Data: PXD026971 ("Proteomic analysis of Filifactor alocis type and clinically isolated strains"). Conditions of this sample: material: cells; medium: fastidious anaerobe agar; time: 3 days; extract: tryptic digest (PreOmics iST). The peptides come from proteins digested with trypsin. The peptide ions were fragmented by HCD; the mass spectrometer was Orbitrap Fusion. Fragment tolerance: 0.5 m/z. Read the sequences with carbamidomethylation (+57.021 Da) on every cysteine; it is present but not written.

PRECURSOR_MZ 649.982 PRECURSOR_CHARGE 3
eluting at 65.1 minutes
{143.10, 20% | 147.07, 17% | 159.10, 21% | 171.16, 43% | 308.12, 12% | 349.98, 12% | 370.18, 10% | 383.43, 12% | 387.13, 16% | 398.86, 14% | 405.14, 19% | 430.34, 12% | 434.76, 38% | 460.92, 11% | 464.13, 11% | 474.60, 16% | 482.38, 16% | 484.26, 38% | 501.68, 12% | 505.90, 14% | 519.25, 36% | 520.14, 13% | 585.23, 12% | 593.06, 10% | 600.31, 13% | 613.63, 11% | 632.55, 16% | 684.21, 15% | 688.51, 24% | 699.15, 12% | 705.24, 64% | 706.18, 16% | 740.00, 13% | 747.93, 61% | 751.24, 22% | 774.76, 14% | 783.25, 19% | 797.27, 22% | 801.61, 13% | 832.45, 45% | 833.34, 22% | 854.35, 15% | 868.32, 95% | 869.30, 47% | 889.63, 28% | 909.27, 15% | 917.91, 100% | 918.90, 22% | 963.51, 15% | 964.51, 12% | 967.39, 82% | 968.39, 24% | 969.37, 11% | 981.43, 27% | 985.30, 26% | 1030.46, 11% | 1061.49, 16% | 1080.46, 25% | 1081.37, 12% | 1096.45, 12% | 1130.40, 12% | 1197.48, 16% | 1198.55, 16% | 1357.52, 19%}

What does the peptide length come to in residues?
The peptide is 16 residues long.

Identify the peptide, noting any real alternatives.
LGLVAHCTDIYWNEEK (0.99)

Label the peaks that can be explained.
mz,ion
143.10,a2
147.07,y1
159.10,imm. W
171.16,b2
387.13,y3-H2O
405.14,y3
434.76,y6^2+
484.26,b9^2+
519.25,y4
520.14,y4 M+1
705.24,y5
706.18,y5 M+1
747.93,y11^2+
751.24,b7
783.25,y12^2+
868.32,y6
869.30,y6 M+1
889.63,y14^2+
917.91,y15^2+
967.39,b9
968.39,b9 M+1
981.43,y7
1080.46,b10
1081.37,b10 M+1
1096.45,y8
1197.48,y9
1357.52,y10

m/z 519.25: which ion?
m/z 519.25 is due to y4, that is, the last 4 residues (NEEK), charge 1+.

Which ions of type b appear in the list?
b2, b7, b9 and b10.

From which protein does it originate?
Electron transfer flavoprotein FAD-binding domain protein (etfA, D6GU06), residues 116 to 131.